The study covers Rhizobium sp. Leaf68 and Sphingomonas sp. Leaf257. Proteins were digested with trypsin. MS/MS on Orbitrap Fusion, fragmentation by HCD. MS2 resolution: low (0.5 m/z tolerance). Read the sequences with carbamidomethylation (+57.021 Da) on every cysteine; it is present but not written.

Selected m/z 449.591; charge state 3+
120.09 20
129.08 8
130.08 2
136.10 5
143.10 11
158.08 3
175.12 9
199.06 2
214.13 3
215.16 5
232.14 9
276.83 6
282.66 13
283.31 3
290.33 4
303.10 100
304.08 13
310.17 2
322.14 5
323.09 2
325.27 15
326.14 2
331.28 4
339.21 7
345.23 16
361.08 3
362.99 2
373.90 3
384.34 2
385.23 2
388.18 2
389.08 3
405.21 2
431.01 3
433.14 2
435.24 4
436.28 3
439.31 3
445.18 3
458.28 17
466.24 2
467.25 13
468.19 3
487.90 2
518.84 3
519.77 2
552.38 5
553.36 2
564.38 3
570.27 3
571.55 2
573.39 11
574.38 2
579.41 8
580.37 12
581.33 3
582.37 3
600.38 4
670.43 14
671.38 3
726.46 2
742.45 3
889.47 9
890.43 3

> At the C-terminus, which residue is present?
R (arginine).

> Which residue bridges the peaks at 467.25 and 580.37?
The two peaks differ by 113.12; this matches leucine or isoleucine (L/I), residue mass 113.08.

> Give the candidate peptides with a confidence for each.
FYRLPPDLIGR [firm, 99%]

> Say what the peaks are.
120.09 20 imm(F)
129.08 8 ?
130.08 2 ?
136.10 5 imm(Y)
143.10 11 ?
158.08 3 y1-NH3+
175.12 9 y1+
199.06 2 ?
214.13 3 y2-H2O+
215.16 5 y2-NH3+
232.14 9 y2+
276.83 6 ?
282.66 13 ?
283.31 3 ?
290.33 4 ?
303.10 100 ?
304.08 13 ?
310.17 2 ?
322.14 5 ?
323.09 2 ?
325.27 15 ?
326.14 2 ?
331.28 4 ?
339.21 7 b5++
345.23 16 y3+
361.08 3 ?
362.99 2 ?
373.90 3 ?
384.34 2 y7++
385.23 2 ?
388.18 2 ?
389.08 3 ?
405.21 2 ?
431.01 3 ?
433.14 2 ?
435.24 4 ?
436.28 3 ?
439.31 3 a3+
445.18 3 ?
458.28 17 y4+
466.24 2 ?
467.25 13 b3+
468.19 3 b3+ iso1
487.90 2 ?
518.84 3 y9++
519.77 2 ?
552.38 5 ?
553.36 2 ?
564.38 3 ?
570.27 3 ?
571.55 2 ?
573.39 11 y5+
574.38 2 y5+ iso1
579.41 8 ?
580.37 12 b4+
581.33 3 b4+ iso1
582.37 3 ?
600.38 4 y10++
670.43 14 y6+
671.38 3 y6+ iso1
726.46 2 ?
742.45 3 ?
889.47 9 b7+
890.43 3 b7+ iso1